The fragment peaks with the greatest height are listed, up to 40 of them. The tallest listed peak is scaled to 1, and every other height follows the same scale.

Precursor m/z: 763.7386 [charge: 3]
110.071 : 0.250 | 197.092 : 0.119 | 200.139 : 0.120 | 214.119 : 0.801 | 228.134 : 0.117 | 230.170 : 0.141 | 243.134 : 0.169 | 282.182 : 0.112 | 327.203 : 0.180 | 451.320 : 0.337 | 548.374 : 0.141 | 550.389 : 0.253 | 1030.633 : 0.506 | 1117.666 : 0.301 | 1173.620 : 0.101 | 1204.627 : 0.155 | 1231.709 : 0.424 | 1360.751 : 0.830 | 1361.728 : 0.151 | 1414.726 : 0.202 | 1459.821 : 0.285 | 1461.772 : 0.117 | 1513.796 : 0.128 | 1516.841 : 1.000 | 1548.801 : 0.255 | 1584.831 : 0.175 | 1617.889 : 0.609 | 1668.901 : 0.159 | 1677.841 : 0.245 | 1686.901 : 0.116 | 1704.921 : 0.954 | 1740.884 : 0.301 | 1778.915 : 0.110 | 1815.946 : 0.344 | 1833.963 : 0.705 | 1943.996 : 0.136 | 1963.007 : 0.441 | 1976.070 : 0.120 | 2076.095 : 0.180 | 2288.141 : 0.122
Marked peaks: 1516.841 = y12, 1704.921 = y14, 1360.751 = y10, 214.119 = b2, 1833.963 = y15, 1617.889 = y13, 1030.633 = y7, 1963.007 = y16, 1231.709 = y9, 1815.946 = y15-H2O, 451.320 = y1, 1117.666 = y8, 1459.821 = y11, 327.203 = b3, 2076.095 = y17, 243.134 = internal LE, 548.374 = y2, 200.139 = internal NL-CO, 197.092 = b2-NH3, 228.134 = internal NL, 1686.901 = y14-H2O
Ranking:
1. VNLEESTGVENSPTGARPK(tmtpro) [0.99]
Modified residues: a TMTpro tag on K19
Chemical formula: C90[13C]7H162N26[15N]2O35
Precursor mass error: +0.3 ppm
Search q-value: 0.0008
Protein match: Sec1 family domain-containing protein 1 (Scfd1, Q62991)
Protein positions: 287-305
Organism: Rattus norvegicus
Residues whose order the peaks leave open: V1-N2, P13-R17

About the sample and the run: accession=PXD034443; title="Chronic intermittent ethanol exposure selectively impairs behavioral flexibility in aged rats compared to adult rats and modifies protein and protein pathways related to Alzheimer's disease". The biological source of the sample is Rattus norvegicus. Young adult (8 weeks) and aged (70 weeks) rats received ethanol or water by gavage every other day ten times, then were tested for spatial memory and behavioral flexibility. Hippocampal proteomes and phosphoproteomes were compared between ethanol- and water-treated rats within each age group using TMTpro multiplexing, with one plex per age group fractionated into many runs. Experimental condition: material: hippocampus; time: young adult (8 weeks old at start); tmt mix: ethanol gavage and water gavage rats; fraction: 11. Enzyme used for proteolysis: trypsin. Instrument of acquisition: Q Exactive HF.